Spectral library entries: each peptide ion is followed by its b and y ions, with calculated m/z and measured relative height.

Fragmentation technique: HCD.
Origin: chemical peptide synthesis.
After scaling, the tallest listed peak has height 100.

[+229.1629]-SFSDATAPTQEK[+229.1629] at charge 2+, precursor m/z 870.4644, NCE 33
<peaks>
317.202; 27% = b1
376.276; 39% = y1
464.271; 17% = b2
505.318; 18% = y2
551.303; 13% = b3
633.377; 12% = y3
666.330; 86% = b4
734.425; 5% = y4
737.367; 24% = b5
831.477; 100% = y5
838.414; 44% = b6
902.514; 29% = y6
909.452; 57% = b7
1003.562; 19% = y7
1006.504; 2% = b8
1074.599; 40% = y8
1107.552; 3% = b9
1189.626; 6% = y9
1235.611; 6% = b10
1276.658; 12% = y10
1364.653; 6% = b11
1423.727; 5% = y11
</peaks>

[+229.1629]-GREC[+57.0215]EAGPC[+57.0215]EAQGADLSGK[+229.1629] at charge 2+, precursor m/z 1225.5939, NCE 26
<peaks>
287.192; 1% = b1
376.276; 13% = y1
433.297; 19% = y2
443.293; 5% = b2
520.329; 20% = y3
572.335; 7% = b3
633.413; 100% = y4
732.366; 3% = b4
748.440; 16% = y5
787.848; 1% = b12^2+
816.359; 2% = b13^2+
819.477; 6% = y6
851.877; 1% = b14^2+
861.409; 24% = b5
876.499; 19% = y7
909.391; 33% = b15^2+
932.446; 13% = b6
965.933; 5% = b16^2+
989.467; 12% = b7
1004.557; 8% = y8
1009.449; 5% = b17^2+
1037.960; 3% = b18^2+
1075.594; 27% = y9
1082.502; 4% = y18^2+
1086.520; 2% = b8
1246.551; 3% = b9
1375.593; 24% = b10
1446.630; 8% = b11
1461.720; 9% = y12
1518.742; 11% = y13
1574.689; 10% = b12
1589.779; 12% = y14
1631.710; 2% = b13
1702.747; 5% = b14
1718.822; 2% = y15
1817.774; 47% = b15
1878.852; 2% = y16
1930.859; 3% = b16
</peaks>

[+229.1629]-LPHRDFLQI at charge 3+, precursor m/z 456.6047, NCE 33
<peaks>
132.102; 18% = y1
260.160; 2% = y2
343.254; 17% = b1
367.237; 3% = b4^2+
424.751; 68% = b5^2+
440.307; 2% = b2
498.285; 99% = b6^2+
554.827; 100% = b7^2+
577.366; 1% = b3
618.856; 46% = b8^2+
995.562; 1% = b6
1108.646; 1% = b7
</peaks>

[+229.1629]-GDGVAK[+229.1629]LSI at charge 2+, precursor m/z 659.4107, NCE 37
<peaks>
219.134; 3% = y2
287.192; 20% = b1
402.219; 100% = b2
459.240; 19% = b3
493.805; 97% = b6^2+
550.347; 67% = b7^2+
558.308; 40% = b4
593.863; 68% = b8^2+
629.346; 30% = b5
689.476; 22% = y4
760.513; 28% = y5
859.581; 7% = y6
916.603; 52% = y7
986.604; 3% = b6
1031.630; 15% = y8
</peaks>

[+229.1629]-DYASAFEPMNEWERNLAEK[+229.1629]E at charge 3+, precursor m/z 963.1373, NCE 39
<peaks>
345.197; 100% = b1
505.318; 33% = y2
508.260; 55% = b2
544.817; 15% = y7^2+
579.298; 45% = b3
634.361; 15% = y3
666.330; 53% = b4
702.378; 20% = y9^2+
705.398; 24% = y4
737.367; 55% = b5
818.482; 13% = y5
884.435; 44% = b6
932.525; 15% = y6
937.967; 47% = y13^2+
1013.478; 76% = b7
1076.023; 12% = y15^2+
1155.057; 8% = y17^2+
1192.047; 11% = b18^2+
1272.107; 11% = y19^2+
</peaks>

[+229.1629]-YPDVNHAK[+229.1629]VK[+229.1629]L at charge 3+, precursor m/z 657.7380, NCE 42
<peaks>
132.102; 2% = y1
393.234; 100% = b1
473.347; 8% = y4^2+
478.245; 6% = b6^2+
489.360; 39% = y2
490.286; 3% = b2
508.865; 22% = y5^2+
513.764; 3% = b7^2+
577.395; 25% = y6^2+
588.428; 34% = y3
605.313; 68% = b3
634.416; 14% = y7^2+
683.950; 26% = y8^2+
692.393; 13% = b8^2+
704.382; 13% = b4
741.464; 6% = y9^2+
741.927; 8% = b9^2+
789.990; 52% = y10^2+
818.425; 31% = b5
945.686; 14% = y4
955.484; 9% = b6
1016.723; 12% = y5
1026.521; 7% = b7
1153.782; 4% = y6
</peaks>

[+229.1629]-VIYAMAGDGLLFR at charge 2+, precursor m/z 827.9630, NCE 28
<peaks>
175.119; 15% = y1
329.239; 55% = b1
442.323; 45% = b2
490.255; 6% = y9^2+
605.377; 100% = y5
676.423; 14% = b4
777.425; 7% = y7
807.464; 16% = b5
848.462; 8% = y8
878.501; 8% = b6
979.503; 13% = y9
1050.540; 60% = y10
1107.571; 4% = b9
1213.603; 26% = y11
1326.688; 29% = y12
1333.739; 9% = b11
1480.807; 5% = b12
</peaks>

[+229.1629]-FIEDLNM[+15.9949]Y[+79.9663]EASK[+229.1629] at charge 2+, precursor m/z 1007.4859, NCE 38
<peaks>
376.276; 48% = y1
377.239; 82% = b1
463.308; 39% = y2
490.323; 39% = b2
534.345; 36% = y3
619.365; 31% = b3
663.387; 18% = y4
734.392; 100% = b4
847.476; 26% = b5
906.417; 9% = y5
961.519; 21% = b6
1280.579; 2% = y8
1480.627; 2% = b9
</peaks>

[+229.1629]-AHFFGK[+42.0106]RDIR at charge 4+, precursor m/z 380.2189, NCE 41
<peaks>
175.119; 47% = y1
219.637; 10% = b2^2+
280.169; 1% = y4^2+
288.203; 100% = y2
293.171; 2% = b3^2+
301.207; 97% = b1
393.733; 3% = y6^2+
403.230; 5% = y3
438.266; 33% = b2
467.267; 3% = y7^2+
585.335; 2% = b3
</peaks>

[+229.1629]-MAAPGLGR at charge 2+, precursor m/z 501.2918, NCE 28
<peaks>
175.119; 93% = y1
232.140; 8% = y2
345.224; 3% = y3
361.211; 54% = b1
432.248; 42% = b2
499.299; 37% = y5
503.285; 100% = b3
570.336; 22% = y6
641.373; 75% = y7
657.359; 36% = b5
770.443; 34% = b6
827.465; 30% = b7
</peaks>

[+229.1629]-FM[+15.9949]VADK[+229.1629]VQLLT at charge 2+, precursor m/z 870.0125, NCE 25
<peaks>
377.239; 6% = b1
474.292; 2% = y4
524.274; 3% = b2
583.836; 4% = b6^2+
623.342; 2% = b3
633.370; 10% = b7^2+
694.380; 2% = b4
697.399; 23% = b8^2+
753.941; 50% = b9^2+
809.406; 14% = b5
810.483; 100% = b10^2+
930.619; 12% = y6
1045.646; 2% = y7
1116.683; 2% = y8
1215.751; 1% = y9
1265.733; 1% = b7
1362.786; 1% = y10
</peaks>